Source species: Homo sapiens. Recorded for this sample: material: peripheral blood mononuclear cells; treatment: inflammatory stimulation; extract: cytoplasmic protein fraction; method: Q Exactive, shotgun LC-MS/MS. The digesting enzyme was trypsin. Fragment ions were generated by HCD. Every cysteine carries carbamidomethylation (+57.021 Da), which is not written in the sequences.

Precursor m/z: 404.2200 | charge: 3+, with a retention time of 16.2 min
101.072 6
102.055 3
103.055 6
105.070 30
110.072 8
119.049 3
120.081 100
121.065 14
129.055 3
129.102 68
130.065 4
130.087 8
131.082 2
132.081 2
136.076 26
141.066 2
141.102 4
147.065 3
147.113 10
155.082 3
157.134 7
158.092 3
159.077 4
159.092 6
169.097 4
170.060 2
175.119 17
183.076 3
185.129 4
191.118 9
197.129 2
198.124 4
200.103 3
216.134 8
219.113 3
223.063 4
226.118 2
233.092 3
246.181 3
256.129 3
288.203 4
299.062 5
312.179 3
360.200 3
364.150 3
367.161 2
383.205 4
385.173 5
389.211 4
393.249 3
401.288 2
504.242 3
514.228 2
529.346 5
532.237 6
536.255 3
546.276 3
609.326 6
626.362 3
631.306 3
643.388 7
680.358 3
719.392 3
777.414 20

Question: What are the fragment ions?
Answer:
y1 +K: 147.113
y2 +V: 246.181
y3 +F: 393.249
y3^2: 197.129
y5 +SE: 609.326
y6 +A: 680.358
y7 +P: 777.414
y7^2: 389.211
b2 +FA: 219.113
y1-18: 129.102
y1-17: 130.087
a2: 191.118
internal-PAS: 256.129
internal-SEF: 364.150
internal-PASE: 385.173
internal-PASEF: 532.237
internal-PASEFV: 631.306
imm(E): 102.055
imm(F): 120.081

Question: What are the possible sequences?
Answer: FASKPASEFVK
Posterior probability: 99%
Other contenders: none found

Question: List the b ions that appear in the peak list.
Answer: b2.